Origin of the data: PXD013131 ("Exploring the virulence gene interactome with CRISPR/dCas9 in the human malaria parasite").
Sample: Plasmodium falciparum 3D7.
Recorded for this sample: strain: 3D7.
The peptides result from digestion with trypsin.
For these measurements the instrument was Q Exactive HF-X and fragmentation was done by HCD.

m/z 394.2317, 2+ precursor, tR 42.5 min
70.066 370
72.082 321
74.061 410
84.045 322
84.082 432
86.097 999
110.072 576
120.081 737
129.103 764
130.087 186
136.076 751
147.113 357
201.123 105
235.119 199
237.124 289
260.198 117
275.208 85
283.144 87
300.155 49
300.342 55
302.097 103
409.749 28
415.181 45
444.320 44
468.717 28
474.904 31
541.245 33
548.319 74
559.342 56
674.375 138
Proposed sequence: LDDALLK
Confidence: 0.99
PTMs: none | Monoisotopic mass: 786.4487 Da | Mass error: +0.2 ppm | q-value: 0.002 | Source protein: NE-rich protein (PF3D7_0723800, Q8IBL5) | Position in protein: 1384-1390 | Precursor neutral mass: 786.449 Da
Identified fragments:
70.066 370 ?
72.082 321 ?
74.061 410 ?
84.045 322 ?
84.082 432 imm. K-NH3
86.097 999 imm. L/I
110.072 576 ?
120.081 737 ?
129.103 764 y1-H2O
130.087 186 y1-NH3
136.076 751 ?
147.113 357 y1
201.123 105 a2
235.119 199 ?
237.124 289 ?
260.198 117 y2
275.208 85 ?
283.144 87 ?
300.155 49 int. DAL
300.342 55 ?
302.097 103 int. DDA
409.749 28 ?
415.181 45 b4
444.320 44 y4
468.717 28 ?
474.904 31 ?
541.245 33 ?
548.319 74 ?
559.342 56 y5
674.375 138 y6